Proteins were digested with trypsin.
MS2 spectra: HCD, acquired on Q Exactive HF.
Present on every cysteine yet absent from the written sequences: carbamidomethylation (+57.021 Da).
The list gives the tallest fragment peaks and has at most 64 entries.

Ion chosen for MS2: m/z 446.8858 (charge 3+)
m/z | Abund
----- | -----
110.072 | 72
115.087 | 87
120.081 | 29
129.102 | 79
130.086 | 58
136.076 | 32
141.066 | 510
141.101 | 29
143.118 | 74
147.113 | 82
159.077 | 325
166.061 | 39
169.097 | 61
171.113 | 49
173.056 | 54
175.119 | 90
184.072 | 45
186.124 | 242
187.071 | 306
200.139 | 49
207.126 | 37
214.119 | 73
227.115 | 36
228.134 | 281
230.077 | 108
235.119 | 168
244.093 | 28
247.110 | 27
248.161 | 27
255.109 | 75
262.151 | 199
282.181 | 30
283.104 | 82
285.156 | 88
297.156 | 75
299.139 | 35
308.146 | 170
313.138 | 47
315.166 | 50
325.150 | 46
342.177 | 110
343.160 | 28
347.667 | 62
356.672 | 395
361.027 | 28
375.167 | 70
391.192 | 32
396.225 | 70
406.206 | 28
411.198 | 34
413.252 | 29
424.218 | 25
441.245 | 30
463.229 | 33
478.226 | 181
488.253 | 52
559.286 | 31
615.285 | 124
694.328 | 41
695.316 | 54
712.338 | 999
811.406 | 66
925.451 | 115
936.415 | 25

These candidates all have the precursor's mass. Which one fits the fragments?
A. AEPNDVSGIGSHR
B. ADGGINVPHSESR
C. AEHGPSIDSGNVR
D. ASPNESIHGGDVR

Which one? B, ADGGINVPHSESR.

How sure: 0.99
Peak annotations: {"110.072": "immonium H", "143.118": "internal GI-CO", "159.077": "a2", "171.113": "internal GI", "173.056": "internal DG", "175.119": "y1", "186.124": "internal NV-CO", "187.071": "b2", "200.139": "internal IN-CO", "207.126": "internal PH-CO", "214.119": "internal NV", "228.134": "internal IN", "230.077": "internal DGG", "235.119": "internal PH", "244.093": "b3", "262.151": "y2", "283.104": "b4-H2O", "285.156": "internal GIN", "299.139": "y5-H2O(2+)", "308.146": "y5(2+)", "342.177": "internal GGIN", "343.160": "internal DGGI", "347.667": "y6-H2O(2+)", "356.672": "y6(2+)", "391.192": "y3", "406.206": "y7(2+)", "463.229": "y8(2+)", "478.226": "y4", "615.285": "y5", "694.328": "y6-H2O", "695.316": "y6-NH3", "712.338": "y6", "811.406": "y7", "925.451": "y8"}